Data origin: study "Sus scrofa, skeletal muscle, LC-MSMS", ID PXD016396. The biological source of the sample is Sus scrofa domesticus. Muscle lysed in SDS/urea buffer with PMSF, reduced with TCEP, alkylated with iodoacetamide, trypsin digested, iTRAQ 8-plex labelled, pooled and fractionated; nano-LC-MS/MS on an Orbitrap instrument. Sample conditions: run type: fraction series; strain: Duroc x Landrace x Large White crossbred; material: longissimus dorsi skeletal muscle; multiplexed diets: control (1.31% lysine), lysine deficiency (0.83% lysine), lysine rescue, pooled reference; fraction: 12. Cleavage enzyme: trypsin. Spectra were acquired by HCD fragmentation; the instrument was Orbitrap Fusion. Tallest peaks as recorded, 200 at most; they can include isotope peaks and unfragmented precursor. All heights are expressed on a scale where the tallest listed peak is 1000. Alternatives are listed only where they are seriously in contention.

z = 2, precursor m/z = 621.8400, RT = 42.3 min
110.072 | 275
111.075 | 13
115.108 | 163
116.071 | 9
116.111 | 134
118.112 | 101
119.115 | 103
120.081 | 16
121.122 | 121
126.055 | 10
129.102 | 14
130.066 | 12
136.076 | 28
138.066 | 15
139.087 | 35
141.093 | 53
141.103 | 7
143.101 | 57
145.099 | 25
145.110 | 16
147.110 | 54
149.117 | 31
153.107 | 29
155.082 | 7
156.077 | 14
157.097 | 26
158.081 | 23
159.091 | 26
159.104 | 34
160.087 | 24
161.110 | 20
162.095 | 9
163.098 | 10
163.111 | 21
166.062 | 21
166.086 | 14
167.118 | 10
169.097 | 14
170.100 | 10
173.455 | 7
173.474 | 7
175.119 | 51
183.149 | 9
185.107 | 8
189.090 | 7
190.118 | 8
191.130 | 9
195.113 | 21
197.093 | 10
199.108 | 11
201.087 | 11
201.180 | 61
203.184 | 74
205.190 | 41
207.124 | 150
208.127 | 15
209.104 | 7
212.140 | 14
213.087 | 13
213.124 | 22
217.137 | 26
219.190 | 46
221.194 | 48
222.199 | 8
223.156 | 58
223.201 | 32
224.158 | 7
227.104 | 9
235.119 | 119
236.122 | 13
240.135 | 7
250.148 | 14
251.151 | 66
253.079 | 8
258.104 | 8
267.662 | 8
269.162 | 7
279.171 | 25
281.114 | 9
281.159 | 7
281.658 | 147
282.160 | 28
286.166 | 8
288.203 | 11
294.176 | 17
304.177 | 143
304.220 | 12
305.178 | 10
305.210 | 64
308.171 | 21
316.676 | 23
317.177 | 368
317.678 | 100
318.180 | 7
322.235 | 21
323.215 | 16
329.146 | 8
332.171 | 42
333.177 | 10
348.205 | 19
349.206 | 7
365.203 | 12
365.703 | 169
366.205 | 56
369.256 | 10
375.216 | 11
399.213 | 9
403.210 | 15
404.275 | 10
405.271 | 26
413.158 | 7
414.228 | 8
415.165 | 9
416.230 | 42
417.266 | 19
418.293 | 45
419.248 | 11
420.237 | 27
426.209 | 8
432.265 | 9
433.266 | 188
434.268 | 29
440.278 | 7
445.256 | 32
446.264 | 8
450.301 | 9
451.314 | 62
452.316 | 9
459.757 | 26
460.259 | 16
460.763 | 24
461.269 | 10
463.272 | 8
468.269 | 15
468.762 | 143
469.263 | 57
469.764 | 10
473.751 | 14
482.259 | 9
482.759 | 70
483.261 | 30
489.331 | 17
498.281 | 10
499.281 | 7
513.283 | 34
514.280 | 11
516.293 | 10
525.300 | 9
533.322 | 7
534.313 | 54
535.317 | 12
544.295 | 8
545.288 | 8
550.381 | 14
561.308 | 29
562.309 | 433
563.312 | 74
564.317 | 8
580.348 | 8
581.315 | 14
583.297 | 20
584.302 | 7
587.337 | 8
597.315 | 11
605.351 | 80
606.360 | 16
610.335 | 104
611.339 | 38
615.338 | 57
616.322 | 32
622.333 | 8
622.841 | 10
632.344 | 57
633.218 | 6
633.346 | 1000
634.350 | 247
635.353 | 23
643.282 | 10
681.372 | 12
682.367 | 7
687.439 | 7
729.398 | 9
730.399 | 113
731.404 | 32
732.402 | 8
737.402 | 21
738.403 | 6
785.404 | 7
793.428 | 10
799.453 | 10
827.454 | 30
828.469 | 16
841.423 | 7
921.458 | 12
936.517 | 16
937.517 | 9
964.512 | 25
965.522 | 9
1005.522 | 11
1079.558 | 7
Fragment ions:
166.086: y1+
279.171: y2+
416.230: y3+
513.283: y4+
610.335: y5+
681.372: y6+
433.266: b1+
562.309: b2+
633.346: b3+
730.399: b4+
827.454: b5+
964.512: b6+
482.759: b6++
544.295: b2-H2O+
545.288: b2-NH3+
615.338: b3-H2O+
616.322: b3-NH3+
473.751: b6-H2O++
405.271: a1+
534.313: a2+
605.351: a3+
936.517: a6+
141.103: int. AP-CO
167.118: int. PP-CO
169.097: int. AP
195.113: int. PP
201.087: int. EA
207.124: int. PH-CO
223.156: int. HI-CO
235.119: int. PH
251.151: int. HI
332.171: int. PPH
348.205: int. PHI
403.210: int. APPH
445.256: int. PPHI
110.072: immonium H
305.210: cleaved tag
115.108: tag reporter
116.111: tag reporter
118.112: tag reporter
119.115: tag reporter
121.122: tag reporter
111.075: immonium H isotope
208.127: int. PH-CO isotope
224.158: int. HI-CO isotope
236.122: int. PH isotope
333.177: int. PPH isotope
349.206: int. PHI isotope
434.268: b1+ isotope
446.264: int. PPHI isotope
483.261: b6++ isotope
535.317: a2+ isotope
563.312: b2+ isotope
564.317: b2+ 2nd isotope
611.339: y5+ isotope
634.350: b3+ isotope
635.353: b3+ 2nd isotope
731.404: b4+ isotope
732.402: b4+ 2nd isotope
937.517: a6+ isotope
965.522: b6+ isotope
Candidate: [iTRAQ8plex]-QEAPPHIF
Conf.: high, 99%
Runners-up: none close
Formula: C51[13C]7H87N14[15N]O15
Calculated monoisotopic mass: 1241.6711 Da
Precursor mass error: -4.6 ppm
Share of listed intensity explained: 57%
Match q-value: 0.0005
Precursor neutral mass: 1241.665 Da
Peptide ends: one end was not made by the enzyme
Residues whose order the peaks leave open: none